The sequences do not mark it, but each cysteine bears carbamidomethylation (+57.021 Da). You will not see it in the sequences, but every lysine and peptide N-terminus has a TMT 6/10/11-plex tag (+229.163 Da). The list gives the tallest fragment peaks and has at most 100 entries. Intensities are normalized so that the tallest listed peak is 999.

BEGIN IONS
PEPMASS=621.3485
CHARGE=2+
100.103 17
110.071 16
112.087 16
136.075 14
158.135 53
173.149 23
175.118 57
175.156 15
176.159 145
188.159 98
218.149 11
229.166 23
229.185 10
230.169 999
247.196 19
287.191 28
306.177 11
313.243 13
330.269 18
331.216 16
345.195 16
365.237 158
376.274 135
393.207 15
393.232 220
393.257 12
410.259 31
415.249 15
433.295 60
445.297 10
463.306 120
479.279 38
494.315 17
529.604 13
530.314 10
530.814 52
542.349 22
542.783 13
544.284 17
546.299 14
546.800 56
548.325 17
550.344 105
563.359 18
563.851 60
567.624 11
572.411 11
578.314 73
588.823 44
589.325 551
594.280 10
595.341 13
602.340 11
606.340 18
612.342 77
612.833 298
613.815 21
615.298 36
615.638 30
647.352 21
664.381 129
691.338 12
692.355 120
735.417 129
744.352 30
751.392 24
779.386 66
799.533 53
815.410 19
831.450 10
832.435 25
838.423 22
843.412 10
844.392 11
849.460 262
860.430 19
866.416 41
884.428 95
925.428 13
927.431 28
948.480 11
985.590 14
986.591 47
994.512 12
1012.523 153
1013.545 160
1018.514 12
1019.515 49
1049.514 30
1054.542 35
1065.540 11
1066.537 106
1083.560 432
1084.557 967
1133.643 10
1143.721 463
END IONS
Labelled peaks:
y1	376.274
y2	463.306
y4	664.381
y5	735.417
y6	849.460
b1	393.232
b3	578.314
b4	692.355
b5	779.386
b6	866.416
y2-H2O	445.297
y4-NH3	647.352
y6-H2O	831.450
y6-NH3	832.435
a1	365.237
a2	479.279
a5	751.392
a6	838.423
precursor-H2O 2+	612.342
precursor-NH3 2+	612.833
imm. Y	136.075
whole tag	230.169
Candidate: YNANSSK
Est. probability: 99%
Next best: none close
Formula: C48[13C]8H90N12[15N]2O17
Calculated monoisotopic mass: 1240.6817 Da
Error: +0.6 ppm
Share of listed intensity explained: 39%
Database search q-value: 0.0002
Species: Nematostella vectensis
Stretches of unproven order: none

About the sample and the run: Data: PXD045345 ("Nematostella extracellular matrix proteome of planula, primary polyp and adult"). Organism: Nematostella vectensis. Recorded for this sample: material: decellularized mesoglea (extracellular matrix). The protease used was trypsin. Data acquired on Q Exactive.